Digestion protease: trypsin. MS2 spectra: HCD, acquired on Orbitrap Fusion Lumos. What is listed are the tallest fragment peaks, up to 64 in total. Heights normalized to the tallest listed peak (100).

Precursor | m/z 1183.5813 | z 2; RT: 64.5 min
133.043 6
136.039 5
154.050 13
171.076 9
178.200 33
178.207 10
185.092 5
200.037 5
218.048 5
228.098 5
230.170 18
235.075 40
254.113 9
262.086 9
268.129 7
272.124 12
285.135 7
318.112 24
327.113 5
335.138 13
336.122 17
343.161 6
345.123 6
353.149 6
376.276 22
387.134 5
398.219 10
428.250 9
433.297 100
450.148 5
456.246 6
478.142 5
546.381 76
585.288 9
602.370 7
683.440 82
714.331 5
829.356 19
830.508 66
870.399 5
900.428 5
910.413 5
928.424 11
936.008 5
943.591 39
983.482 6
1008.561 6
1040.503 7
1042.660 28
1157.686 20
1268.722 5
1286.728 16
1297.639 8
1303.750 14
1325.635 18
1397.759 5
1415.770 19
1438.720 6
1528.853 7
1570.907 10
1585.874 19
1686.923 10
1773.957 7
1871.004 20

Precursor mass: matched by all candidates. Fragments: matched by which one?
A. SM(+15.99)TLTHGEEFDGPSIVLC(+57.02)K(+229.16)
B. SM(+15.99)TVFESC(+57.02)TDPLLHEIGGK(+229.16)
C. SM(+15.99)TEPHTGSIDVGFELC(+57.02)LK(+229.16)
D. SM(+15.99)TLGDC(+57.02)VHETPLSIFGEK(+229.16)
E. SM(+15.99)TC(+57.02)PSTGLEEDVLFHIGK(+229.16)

Selected: E, SM(+15.99)TC(+57.02)PSTGLEEDVLFHIGK(+229.16).

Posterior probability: 99%
Peak labels: y(2) (433.297) | y(4) (683.440) | y(3) (546.381) | y(5) (830.508) | b(2) (235.075) | y(6) (943.591) | y(7) (1042.660) | b(3)-H2O (318.112) | y(1) (376.276) | y(15) (1871.004) | y(8) (1157.686) | y(10) (1415.770) | y(12) (1585.874) | cleaved tag (230.170) | b(3) (336.122) | y(9) (1286.728) | b(3)-CH4SO (272.124) | y(13) (1686.923) | internal-LFH (398.219) | internal-TC(+57.02) (262.086) | internal-PSTGLE (585.288) | b(2)-CH4SO (171.076) | internal-FH (285.135) | y(11) (1528.853) | y(14) (1773.957) | internal-PSTGL (456.246) | C(cam) immonium (133.043) | internal-PSTG (343.161) | internal-C(+57.02)PS (345.123) | b(4)-H2O (478.142) | y(10)-H2O (1397.759) | y(9)-H2O (1268.722) | y(15)²⁺ (936.008) | internal-PS (185.092) | internal-C(+57.02)PS-H2O (327.113)